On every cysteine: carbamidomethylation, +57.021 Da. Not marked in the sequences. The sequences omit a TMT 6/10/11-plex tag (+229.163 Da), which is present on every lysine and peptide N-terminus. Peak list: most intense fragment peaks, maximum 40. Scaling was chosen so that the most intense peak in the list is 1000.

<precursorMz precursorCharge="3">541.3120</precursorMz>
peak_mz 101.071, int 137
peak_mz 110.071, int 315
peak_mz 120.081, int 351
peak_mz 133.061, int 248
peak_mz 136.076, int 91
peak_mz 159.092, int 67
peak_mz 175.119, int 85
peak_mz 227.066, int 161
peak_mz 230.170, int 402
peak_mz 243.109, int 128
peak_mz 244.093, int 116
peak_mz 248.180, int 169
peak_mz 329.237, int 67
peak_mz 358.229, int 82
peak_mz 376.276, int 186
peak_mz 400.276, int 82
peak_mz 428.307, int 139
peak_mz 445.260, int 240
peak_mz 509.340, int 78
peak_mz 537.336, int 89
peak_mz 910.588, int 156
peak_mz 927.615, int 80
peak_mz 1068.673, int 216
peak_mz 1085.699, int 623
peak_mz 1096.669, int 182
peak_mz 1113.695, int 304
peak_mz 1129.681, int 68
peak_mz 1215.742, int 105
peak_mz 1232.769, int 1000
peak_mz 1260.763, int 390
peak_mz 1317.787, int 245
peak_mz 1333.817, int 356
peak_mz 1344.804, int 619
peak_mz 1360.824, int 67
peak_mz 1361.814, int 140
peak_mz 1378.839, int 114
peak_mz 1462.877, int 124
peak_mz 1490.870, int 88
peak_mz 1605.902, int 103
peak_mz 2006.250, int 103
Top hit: KRPSWFTQN (prob. 98%)
Monoisotopic mass: 1620.9142 Da
Mass error: -0.0 ppm
Backbone bonds with an ion: 5 of 8
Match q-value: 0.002
Source protein: Large ribosomal subunit protein bL32m (MRPL32, Q9BYC8)
Location: 180-188
Species: Homo sapiens
Assigned peaks: y1 = 133.061; b4 = 927.615; b5 = 1113.695; b6 = 1260.763; b7 = 1361.814; y2-H2O = 243.109; y2-NH3 = 244.093; b4-NH3 = 910.588; b5-NH3 = 1096.669; a5 = 1085.699; a6 = 1232.769; a7 = 1333.817; imm Q = 101.071; imm F = 120.081; imm W = 159.092; intact tag = 230.170

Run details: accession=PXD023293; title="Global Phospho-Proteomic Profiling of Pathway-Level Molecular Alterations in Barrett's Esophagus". Organism(s): Homo sapiens. Conditions of this sample: material: esophageal biopsy; multiplexed: Barrett's esophagus, paired adjacent normal and non-Barrett's control biopsies. The digesting enzyme was trypsin. Which instrument? Q Exactive HF-X. Multiply charged fragments may be listed at their singly charged m/z, since the data were charge-deconvoluted.